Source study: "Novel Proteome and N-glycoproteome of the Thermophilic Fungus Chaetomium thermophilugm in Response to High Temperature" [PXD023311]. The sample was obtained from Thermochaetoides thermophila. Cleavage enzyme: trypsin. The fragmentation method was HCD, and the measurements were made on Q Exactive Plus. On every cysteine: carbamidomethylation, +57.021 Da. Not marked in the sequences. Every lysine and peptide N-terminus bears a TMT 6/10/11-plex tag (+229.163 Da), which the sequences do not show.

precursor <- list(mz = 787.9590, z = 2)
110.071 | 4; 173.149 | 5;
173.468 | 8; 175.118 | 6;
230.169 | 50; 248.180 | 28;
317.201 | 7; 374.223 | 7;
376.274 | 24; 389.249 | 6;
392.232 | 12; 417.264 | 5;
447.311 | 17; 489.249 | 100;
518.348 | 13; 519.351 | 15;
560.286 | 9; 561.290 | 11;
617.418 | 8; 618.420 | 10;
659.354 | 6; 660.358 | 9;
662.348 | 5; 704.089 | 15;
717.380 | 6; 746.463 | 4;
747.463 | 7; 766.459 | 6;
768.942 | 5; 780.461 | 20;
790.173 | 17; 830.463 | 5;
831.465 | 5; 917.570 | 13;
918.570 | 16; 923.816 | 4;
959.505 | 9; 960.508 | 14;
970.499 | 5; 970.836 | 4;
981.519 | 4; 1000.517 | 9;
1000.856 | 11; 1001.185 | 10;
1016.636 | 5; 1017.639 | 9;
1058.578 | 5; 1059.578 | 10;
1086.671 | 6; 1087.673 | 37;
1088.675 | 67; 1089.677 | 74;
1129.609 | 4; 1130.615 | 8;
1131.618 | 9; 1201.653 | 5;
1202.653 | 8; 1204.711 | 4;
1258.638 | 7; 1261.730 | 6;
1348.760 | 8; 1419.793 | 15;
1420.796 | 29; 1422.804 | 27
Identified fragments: {"376.274": "y1", "447.311": "y2", "518.348": "y3", "617.418": "y4", "746.463": "y5", "1086.671": "y9", "317.201": "b1", "374.223": "b2", "489.249": "b3", "560.286": "b4", "659.354": "b5", "230.169": "whole tag"}
Proposed peptide: SGN[+0.9840]AVGLEVAAK
Est. probability: 0.99
Formula: C63[13C]8H121N15[15N]2O22; Precursor error: -3.0 ppm; Intensity explained: 28%; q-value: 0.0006; Source protein: Mitochondrial outer membrane protein porin (CTHT_0063120, G0SEB1); Taxon: Chaetomium thermophilum; Stretches of unproven order: G6-L7